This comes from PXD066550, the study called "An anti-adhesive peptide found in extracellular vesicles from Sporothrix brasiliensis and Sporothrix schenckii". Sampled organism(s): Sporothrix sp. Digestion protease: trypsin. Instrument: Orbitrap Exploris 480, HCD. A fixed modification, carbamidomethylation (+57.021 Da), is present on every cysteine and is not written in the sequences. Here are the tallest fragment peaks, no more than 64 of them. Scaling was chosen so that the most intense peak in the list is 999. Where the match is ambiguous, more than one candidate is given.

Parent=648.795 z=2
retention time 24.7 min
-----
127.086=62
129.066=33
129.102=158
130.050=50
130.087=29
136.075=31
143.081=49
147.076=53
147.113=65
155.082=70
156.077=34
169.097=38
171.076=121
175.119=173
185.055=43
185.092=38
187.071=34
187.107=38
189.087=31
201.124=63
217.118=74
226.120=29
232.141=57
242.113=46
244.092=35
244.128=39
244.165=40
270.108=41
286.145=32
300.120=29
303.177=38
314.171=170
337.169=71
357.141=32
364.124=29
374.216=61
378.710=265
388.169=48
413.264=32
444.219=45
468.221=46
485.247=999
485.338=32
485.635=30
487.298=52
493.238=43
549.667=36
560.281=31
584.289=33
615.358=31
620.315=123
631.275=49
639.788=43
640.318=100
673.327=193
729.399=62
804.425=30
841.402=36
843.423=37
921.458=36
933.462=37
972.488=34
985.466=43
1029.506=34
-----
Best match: (pyro)-QDHELETSAQR (very high, 99%)
Theoretical neutral mass: 1295.5742 Da
Share of listed intensity explained: 16%
Cleavages seen: 5 of 10
Measured neutral mass: 1295.575 Da
Fragment annotation: y(1) (175.119); y(2) (303.177); y(3) (374.216); y(7) (804.425); y(8) (933.462); b(3) (364.124); y(2)-17 (286.145); y(4)-17 (444.219); y(6)-18 (673.327); y(6)-18^2 (337.169); p-18^2 (639.788)